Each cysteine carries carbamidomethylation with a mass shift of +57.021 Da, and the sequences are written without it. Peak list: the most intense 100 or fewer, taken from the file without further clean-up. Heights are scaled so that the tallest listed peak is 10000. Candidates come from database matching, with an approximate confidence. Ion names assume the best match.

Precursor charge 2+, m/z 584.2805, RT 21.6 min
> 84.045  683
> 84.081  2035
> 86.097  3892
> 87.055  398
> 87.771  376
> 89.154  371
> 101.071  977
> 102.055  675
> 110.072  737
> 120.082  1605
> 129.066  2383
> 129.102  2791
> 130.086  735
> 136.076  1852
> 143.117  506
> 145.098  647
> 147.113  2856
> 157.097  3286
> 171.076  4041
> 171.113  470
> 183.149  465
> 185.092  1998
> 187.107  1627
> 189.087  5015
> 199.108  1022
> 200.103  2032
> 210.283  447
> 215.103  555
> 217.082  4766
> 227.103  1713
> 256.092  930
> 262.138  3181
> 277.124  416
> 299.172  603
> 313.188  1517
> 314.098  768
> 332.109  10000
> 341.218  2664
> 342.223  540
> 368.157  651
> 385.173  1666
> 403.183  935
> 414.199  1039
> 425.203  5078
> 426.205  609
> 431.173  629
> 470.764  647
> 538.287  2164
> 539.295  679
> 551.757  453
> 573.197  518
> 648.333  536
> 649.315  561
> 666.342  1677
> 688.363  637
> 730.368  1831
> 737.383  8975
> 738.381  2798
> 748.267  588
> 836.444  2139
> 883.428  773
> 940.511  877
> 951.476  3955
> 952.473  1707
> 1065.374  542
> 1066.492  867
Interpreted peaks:
- 332.11: b3
- 737.38: y6
- 425.20: y3
- 189.09: a2
- 217.08: b2
- 951.48: y8
- 86.10: imm. L/I
- 262.14: y2
- 147.11: y1
- 738.38: y6 isotope
- 129.10: y1-H2O
- 538.29: y4
- 836.44: y7
- 84.08: imm. K-NH3
- 200.10: internal-AQ
- 136.08: imm. Y
- 952.47: y8 isotope
- 666.34: y5
- 187.11: internal-DV-CO
- 313.19: internal-AQI
- 414.20: internal-DVAQ
- 101.07: imm. Q
- 403.18: a4
- 1066.49: y9
- 314.10: b3-H2O
- 130.09: y1-NH3
- 84.05: imm. Q-NH3
- 539.30: y4 isotope
- 431.17: b4
- 426.21: y3 isotope
- 299.17: internal-VAQ
- 649.32: y5-NH3
- 215.10: internal-DV
- 648.33: y5-H2O
- 143.12: internal-VA-CO
- 171.11: internal-VA
Likeliest peptide: TDDVAQIYDK
Chance of being right: 0.99
Mods: none | Molecular formula: C50H78N12O20 | Theoretical neutral mass: 1166.5455 Da | Precursor mass error: +0.8 ppm | From protein: CCR4-NOT transcription complex subunit 1 (CNOT1, A5YKK6) | Residues: 1605-1614 | Species: Homo sapiens | Measured neutral mass: 1166.546 Da | Residues whose order the peaks leave open: none

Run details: Sample organism: Homo sapiens. Sample conditions: run type: fraction series; strain: Hep3B; material: cells; health: hepatocellular carcinoma; method: Q Exactive, data-dependent LC-MS/MS; fraction: fraction 15. Acquired with HCD fragmentation.